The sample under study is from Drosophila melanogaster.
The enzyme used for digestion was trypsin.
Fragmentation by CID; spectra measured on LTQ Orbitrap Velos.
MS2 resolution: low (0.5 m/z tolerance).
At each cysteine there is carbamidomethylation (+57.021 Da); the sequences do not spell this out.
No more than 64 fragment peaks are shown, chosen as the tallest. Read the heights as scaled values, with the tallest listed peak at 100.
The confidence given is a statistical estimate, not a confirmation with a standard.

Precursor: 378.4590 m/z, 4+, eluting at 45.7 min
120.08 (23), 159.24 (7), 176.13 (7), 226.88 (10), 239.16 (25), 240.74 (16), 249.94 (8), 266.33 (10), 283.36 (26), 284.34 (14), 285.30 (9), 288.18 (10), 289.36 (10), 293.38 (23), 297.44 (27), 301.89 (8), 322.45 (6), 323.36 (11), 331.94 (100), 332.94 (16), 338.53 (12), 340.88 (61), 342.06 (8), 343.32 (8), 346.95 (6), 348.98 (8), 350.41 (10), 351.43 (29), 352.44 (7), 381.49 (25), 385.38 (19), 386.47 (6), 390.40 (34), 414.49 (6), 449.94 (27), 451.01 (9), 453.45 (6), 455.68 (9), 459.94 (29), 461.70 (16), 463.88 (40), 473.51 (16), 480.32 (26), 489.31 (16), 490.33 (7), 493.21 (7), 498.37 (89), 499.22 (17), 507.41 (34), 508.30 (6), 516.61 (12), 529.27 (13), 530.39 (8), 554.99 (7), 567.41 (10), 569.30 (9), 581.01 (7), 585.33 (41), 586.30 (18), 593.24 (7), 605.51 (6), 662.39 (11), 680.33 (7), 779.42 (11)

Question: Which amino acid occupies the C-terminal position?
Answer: The residue is lysine (K).

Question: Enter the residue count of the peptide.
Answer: 13 residues long.

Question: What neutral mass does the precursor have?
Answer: 1509.807 Da, the result of (m/z minus 1.00728) times 4.

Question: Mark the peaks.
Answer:
331.94 → b6-H2O 2+
498.37 → y4
340.88 → b6 2+
585.33 → y5
463.88 → b8 2+
390.40 → b7 2+
507.41 → b9 2+
351.43 → b3
459.94 → y8 2+
297.44 → b5 2+
480.32 → b4
120.08 → imm(F)
293.38 → y5 2+
385.38 → y3
586.30 → y5 isotope
499.22 → y4 isotope
240.74 → b4 2+
516.61 → y9 2+
779.42 → b7
323.36 → a3
567.41 → y5-H2O
266.33 → y2-H2O
249.94 → y4 2+
680.33 → b6
581.01 → y10 2+
593.24 → b5
554.99 → b10-H2O 2+
352.44 → b3 isotope
176.13 → b3 2+
605.51 → b11-H2O 2+
386.47 → y3 isotope

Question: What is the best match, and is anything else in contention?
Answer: RGHEISVFSLTHK (confidence 0.99)

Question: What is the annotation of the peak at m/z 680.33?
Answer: The ion b6 accounts for m/z 680.33: the first 6 residues (RGHEIS), charge 1+.

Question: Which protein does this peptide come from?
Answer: LP19581p (verm-RE, F0JAQ2), residues 299 to 311 (not unique: other genes encoding it, 3).